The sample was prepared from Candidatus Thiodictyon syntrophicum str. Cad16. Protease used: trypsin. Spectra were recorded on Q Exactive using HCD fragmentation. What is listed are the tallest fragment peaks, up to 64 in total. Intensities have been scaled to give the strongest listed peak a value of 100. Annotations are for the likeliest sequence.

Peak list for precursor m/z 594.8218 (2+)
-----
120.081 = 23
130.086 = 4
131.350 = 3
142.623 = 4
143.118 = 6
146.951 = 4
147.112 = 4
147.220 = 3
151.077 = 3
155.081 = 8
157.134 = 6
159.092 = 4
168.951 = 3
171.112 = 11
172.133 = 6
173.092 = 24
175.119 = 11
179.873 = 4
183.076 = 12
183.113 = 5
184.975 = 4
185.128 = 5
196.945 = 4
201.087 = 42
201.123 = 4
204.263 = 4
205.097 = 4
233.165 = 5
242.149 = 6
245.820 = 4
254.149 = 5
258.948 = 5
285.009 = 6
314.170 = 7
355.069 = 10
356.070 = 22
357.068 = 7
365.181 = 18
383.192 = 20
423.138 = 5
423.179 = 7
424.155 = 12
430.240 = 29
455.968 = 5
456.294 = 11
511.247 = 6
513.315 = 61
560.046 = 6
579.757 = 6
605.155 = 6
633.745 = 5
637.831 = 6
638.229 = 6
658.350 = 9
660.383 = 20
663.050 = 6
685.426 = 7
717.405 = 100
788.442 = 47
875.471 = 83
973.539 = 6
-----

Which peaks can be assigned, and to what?
120.081 = F immonium; 155.081 = GP internal; 157.134 = AL-CO internal; 173.092 = a2; 175.119 = y1; 183.076 = b2-H2O; 183.113 = LS-H2O internal; 185.128 = AL internal; 201.087 = b2; 201.123 = LS internal; 205.097 = GF internal; 314.170 = b3; 383.192 = b4-H2O; 456.294 = y4; 511.247 = b6-H2O; 513.315 = y5; 660.383 = y6; 717.405 = y7; 788.442 = y8; 875.471 = y9

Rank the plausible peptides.
EALSAGFGPLAR - almost certain, 99%

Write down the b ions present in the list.
b2 and b3.